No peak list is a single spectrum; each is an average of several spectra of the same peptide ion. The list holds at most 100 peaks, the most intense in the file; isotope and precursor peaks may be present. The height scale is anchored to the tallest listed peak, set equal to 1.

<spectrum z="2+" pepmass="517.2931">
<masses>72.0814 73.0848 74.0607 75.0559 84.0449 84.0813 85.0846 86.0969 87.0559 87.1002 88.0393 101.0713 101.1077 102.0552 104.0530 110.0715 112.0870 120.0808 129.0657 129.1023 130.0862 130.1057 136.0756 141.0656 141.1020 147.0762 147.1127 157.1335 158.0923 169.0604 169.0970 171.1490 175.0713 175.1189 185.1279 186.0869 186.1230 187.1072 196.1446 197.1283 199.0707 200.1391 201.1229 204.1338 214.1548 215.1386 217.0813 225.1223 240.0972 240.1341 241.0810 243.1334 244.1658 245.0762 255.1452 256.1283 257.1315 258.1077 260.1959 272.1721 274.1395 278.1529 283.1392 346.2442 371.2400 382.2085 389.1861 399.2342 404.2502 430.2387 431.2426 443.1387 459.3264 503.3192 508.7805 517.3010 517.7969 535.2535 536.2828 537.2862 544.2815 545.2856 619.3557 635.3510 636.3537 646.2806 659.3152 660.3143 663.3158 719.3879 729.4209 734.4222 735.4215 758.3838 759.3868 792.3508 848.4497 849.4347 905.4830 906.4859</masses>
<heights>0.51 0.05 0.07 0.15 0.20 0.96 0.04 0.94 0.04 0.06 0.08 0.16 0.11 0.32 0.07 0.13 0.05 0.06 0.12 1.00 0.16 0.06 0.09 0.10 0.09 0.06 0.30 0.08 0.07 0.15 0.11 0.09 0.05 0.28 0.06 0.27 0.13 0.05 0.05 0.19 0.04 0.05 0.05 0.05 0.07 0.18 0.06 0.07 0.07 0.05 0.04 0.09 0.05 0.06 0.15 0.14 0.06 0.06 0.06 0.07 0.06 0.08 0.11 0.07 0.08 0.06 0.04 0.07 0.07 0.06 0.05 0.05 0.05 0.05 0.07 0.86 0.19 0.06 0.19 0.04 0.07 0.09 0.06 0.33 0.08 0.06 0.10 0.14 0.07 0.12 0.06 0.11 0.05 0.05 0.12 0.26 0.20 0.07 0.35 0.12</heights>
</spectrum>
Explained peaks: Imm-K-NH3 = 84.0813, Imm-V = 72.0814, y(8)+ = 905.4830, y(5)+ = 635.3510, y(1)+ = 175.1189, y(4)+ = 536.2828, y(2)-NH3+ = 255.1452, b(2)+ = 186.1230, y(8)+ 13C = 906.4859, y(6)+ = 734.4222, b(2)-NH3+ = 169.0970, a(1)+ = 101.1077, b(3)-NH3+ = 283.1392, Imm-Y = 136.0756, a(4)+ = 371.2400, y(5)+ 13C = 636.3537, y(2)+ = 272.1721, b(4)+ = 399.2342, prec-NH3++ = 508.7805, Imm-T = 74.0607, y(1)-NH3+ = 158.0923, b(8)++ = 430.2387, b(4)-NH3+ = 382.2085, y(6)+ 13C = 735.4215, Imm-R-NH3 = 112.0870, Imm-V 13C = 73.0848, Imm-N = 87.0559, y(4)+ 13C = 537.2862, Imm-K-NH3 13C = 85.0846
Rank 1: KGNVVYTPR, 0.99
Modified residues: none | Molecular formula: C46H76N14O13 | Theoretical neutral mass: 1032.5716 Da | Explained intensity: 32% | From protein: Aminodeoxychorismate lyase (pabC, P28305) | Taxon: Escherichia coli | Order not shown by the fragments: Y6-T7

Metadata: This one is from Escherichia coli. Note that fragmentation was by HCD.